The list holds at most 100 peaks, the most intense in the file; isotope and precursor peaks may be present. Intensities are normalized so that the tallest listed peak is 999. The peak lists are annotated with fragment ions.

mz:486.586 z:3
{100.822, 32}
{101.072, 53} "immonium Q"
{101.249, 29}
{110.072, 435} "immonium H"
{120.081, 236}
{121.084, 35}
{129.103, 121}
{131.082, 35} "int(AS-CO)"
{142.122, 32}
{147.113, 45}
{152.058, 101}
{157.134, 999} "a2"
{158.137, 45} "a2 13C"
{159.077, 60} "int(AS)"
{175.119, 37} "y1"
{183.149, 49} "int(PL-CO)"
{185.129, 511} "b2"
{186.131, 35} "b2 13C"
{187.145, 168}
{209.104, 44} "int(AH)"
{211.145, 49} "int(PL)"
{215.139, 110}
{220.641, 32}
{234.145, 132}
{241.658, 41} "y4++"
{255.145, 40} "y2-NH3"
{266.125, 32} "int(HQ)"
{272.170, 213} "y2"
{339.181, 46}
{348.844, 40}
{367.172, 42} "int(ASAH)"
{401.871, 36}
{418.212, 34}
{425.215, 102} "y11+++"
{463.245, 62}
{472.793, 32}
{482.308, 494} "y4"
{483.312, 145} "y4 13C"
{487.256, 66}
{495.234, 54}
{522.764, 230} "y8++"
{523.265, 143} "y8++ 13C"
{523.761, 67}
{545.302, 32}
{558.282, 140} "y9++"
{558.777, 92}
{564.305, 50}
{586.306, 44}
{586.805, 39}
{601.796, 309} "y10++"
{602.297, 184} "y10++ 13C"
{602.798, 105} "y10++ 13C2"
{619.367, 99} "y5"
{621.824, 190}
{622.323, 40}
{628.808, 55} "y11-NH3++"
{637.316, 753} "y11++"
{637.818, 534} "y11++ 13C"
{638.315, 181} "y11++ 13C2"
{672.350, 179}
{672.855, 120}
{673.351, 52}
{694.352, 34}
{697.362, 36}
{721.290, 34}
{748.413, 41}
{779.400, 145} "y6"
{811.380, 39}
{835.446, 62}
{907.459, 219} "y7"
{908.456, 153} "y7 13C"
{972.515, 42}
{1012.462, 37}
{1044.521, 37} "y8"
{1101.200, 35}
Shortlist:
* ALASAHQC[Carbamidomethyl]HPLPR (0.99)
Mods: carbamidomethylation on C8 | Elemental formula: C62H100N22O17S | Monoisotopic mass: 1456.7358 Da | Share of listed intensity explained: 71% | Protein: Uridine-cytidine kinase-like 1 (UCKL1, Q9NWZ5) | Species: Homo sapiens | Measured neutral mass: 1456.736 Da

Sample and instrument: Sample organism: Homo sapiens. Sample conditions: run type: fraction series; strain: Hep3B; material: cells; health: hepatocellular carcinoma; method: Q Exactive, data-dependent LC-MS/MS; fraction: fraction 5. The fragmentation method was HCD.